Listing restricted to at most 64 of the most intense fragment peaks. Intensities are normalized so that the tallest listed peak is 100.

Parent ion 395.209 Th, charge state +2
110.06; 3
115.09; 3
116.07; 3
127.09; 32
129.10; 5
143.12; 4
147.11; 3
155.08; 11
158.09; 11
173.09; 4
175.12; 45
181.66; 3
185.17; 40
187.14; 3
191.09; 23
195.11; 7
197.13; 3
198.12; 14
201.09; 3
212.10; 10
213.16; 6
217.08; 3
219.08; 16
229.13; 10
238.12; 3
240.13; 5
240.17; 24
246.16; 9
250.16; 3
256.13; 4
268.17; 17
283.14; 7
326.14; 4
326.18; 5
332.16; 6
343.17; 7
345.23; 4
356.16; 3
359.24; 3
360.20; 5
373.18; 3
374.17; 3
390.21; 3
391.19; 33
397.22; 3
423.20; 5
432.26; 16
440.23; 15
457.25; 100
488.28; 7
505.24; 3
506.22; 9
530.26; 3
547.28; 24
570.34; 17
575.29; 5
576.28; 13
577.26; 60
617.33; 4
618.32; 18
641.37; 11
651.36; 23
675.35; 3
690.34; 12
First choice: VIADSER 0.90
Modified residues: none | Theoretical neutral mass: 788.4028 Da | Intensity explained: 29% | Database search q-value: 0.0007 | From protein: Uncharacterized HTH-type transcriptional regulator Rv0472c (Rv0472c, P9WMD9) | Position in protein: 134-140 | Species: Mycobacterium tuberculosis | Precursor neutral mass: 788.403 Da | Order not shown by the fragments: S5-E6
Explained peaks: 158.09: y1-NH3, 175.12: y1, 185.17: a2, 213.16: b2, 373.18: y3-H2O, 374.17: y3-NH3, 391.19: y3, 506.22: y4, 577.26: y5, 690.34: y6
Likely co-fragmented peptide: M(ox)ALPNAR (2+), giving 219.08: b2, 246.16: y2, 332.16: b3, 360.20: y3, 457.25: y4, 570.34: y5, 641.37: y6

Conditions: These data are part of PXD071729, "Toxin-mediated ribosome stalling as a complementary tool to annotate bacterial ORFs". The biological material was derived from Mycobacterium tuberculosis H37Rv. Cultures induced with anhydrotetracycline 36 h, labelled with azidohomoalanine 12 h; newly synthesized proteins captured on alkyne click-chemistry resin, on-column trypsin digestion; label-free LC-MS/MS on Orbitrap Eclipse. Protease for the digest: trypsin. The instrument in this experiment was Orbitrap Eclipse.